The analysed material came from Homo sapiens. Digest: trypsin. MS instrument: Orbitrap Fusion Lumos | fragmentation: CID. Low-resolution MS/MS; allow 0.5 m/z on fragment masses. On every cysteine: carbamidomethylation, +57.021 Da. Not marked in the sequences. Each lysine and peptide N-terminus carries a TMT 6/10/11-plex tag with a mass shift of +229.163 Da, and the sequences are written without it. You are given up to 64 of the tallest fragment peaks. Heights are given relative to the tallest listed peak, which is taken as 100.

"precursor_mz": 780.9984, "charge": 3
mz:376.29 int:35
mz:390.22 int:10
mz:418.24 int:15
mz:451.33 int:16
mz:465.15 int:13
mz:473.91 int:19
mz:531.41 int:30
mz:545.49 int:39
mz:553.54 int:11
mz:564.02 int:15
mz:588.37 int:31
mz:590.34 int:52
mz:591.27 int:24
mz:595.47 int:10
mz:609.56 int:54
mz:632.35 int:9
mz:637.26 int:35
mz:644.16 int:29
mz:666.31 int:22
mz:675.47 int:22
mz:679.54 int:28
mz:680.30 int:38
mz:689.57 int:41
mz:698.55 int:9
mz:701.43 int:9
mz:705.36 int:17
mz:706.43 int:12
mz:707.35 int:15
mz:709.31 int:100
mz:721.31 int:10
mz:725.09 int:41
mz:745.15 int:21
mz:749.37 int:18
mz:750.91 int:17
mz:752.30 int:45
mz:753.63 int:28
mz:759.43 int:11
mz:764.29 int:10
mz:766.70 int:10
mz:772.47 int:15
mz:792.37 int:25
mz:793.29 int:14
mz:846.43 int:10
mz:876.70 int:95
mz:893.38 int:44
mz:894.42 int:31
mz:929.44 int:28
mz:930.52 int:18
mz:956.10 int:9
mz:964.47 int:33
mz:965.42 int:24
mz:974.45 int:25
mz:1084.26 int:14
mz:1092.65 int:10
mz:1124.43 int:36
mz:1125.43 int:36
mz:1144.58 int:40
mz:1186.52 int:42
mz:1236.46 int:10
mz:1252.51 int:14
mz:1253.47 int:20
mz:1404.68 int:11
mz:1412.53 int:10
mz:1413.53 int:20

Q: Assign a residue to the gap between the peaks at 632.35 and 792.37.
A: The gap is 160.02, which matches cysteine (C) with carbamidomethylation, residue mass 160.03.

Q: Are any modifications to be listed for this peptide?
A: No, none to report.

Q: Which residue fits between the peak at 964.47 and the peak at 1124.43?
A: Subtraction gives 159.96, which matches the residue mass of cysteine (C) with carbamidomethylation (160.03).

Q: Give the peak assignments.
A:
| m/z | ion |
|---|---|
| 590.34 | y5 |
| 705.36 | y6 +D |
| 893.38 | y8 +GM |
| 964.47 | y9 +A |
| 1124.43 | y10 +C |
| 1252.51 | y11 +Q |
| 1412.53 | y12 +C |
| 531.41 | b3 +AET |
| 632.35 | b4 +T |
| 792.37 | b5 +C |
| 929.44 | b6 +H |
| 465.15 | b6++ |
| 545.49 | b7++ +C |
| 609.56 | b8++ +Q |
| 689.57 | b9++ +C |
| 725.09 | b10++ +A |
| 753.63 | b11++ +G |
| 876.70 | b13++ +MD |
| 1084.26 | b17++ |
| 473.91 | y9-H2O++ |
| 846.43 | y14-H2O++ |
| 591.27 | y5 M+1 |
| 793.29 | b5 M+1 |
| 894.42 | y8 M+1 |
| 930.52 | b6 M+1 |
| 965.42 | y9 M+1 |

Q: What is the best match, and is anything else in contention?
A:
1. AETTCHCQCAGMDWTGAR	99%

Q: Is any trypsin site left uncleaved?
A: No.

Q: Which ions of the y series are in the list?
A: y5, y6, y8, y9, y10, y11 and y12.

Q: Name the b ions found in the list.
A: b3, b4, b5, b6, b7, b8, b9, b10, b11, b13 and b17.

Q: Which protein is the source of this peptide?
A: Resistin (RETN, Q9HD89), residues 85 to 102.